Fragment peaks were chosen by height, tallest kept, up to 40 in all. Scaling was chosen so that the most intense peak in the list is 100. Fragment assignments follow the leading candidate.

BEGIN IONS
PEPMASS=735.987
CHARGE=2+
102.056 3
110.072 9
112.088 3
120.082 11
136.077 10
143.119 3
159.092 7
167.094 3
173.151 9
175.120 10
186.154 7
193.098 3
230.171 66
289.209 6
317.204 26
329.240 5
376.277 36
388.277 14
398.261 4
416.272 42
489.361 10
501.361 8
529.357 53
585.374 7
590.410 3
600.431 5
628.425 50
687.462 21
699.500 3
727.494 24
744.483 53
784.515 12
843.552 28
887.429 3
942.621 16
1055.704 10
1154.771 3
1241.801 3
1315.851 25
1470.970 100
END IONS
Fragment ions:
- whole tag, 230.171
- a_1, 289.209
- b_1, 317.204
- y_1, 376.277
- a_2, 388.277
- b_2-H2O, 398.261
- b_2, 416.272
- y_2, 489.361
- a_3, 501.361
- b_3, 529.357
- y_3, 590.410
- a_4, 600.431
- b_4, 628.425
- y_4, 687.462
- a_5, 699.500
- b_5, 727.494
- y_5, 744.483
- b_6, 784.515
- y_6, 843.552
- y_7, 942.621
- y_8, 1055.704
- y_9, 1154.771
- p, 1470.970
Ranked matches:
- [TMT6plex]-SVIVVGPTLK[TMT6plex]: very strong, 99%
Mods: a TMT 6/10/11-plex tag on the N-terminus and a TMT 6/10/11-plex tag on K10
Formula: C63[13C]8H125N13[15N]2O17
Calculated monoisotopic mass: 1469.9587 Da
Intensity explained: 83%
Bond coverage: 9 of 9
Protein: DNA-directed RNA polymerase subunit beta' (rpoC, Q0K607)
Location: 354-363
Taxon: Cupriavidus necator

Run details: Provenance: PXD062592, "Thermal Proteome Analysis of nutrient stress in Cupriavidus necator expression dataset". The biological source of the sample is Cupriavidus necator H16. The sample: strain: H16; material: cells. The peptides result from digestion with trypsin. MS/MS acquired on Q Exactive. Processing: isotope clusters collapsed and converted to charge 1; other peaks left as measured.